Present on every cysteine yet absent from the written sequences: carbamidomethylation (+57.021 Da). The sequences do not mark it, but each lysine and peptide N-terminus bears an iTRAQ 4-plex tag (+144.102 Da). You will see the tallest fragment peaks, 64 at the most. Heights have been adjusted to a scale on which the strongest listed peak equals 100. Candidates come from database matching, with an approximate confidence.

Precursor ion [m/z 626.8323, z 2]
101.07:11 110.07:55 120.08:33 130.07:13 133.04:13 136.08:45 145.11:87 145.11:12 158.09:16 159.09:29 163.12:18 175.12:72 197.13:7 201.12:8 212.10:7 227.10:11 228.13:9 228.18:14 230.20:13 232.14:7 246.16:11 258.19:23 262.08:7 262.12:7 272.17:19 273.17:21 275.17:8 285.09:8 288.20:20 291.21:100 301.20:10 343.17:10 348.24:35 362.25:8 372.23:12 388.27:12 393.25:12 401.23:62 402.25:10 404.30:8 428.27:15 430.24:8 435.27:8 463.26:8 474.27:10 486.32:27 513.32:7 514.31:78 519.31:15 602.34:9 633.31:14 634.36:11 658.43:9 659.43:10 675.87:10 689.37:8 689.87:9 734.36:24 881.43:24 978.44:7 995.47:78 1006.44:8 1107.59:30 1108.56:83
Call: INFTCINAR (99%)
Chemical formula: C51[13C]3H89N16[15N]O15S | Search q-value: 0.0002 | Source protein: Putative aspartate aminotransferase, cytoplasmic 2 (Got1l1, Q7TSV6) | Residues: 378-386 | Neutral mass: 1251.650 Da
Peak identities:
  120.08 imm F
  133.04 imm C(cam)
  145.11 cleaved tag
  158.09 y1-NH3
  175.12 y1
  230.20 a1
  246.16 y2
  258.19 b1
  343.17 y3-NH3
  372.23 b2
  519.31 b3
  602.34 b4-H2O
  633.31 y5
  734.36 y6
  881.43 y7
  978.44 y8-NH3
  995.47 y8

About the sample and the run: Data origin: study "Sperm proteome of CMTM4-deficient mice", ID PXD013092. Taxonomy: Mus musculus. Sample details: material: sperm; itraq mix: Cmtm4 knockout and wild type. Protease used: trypsin. Mass spectrometer: Q Exactive.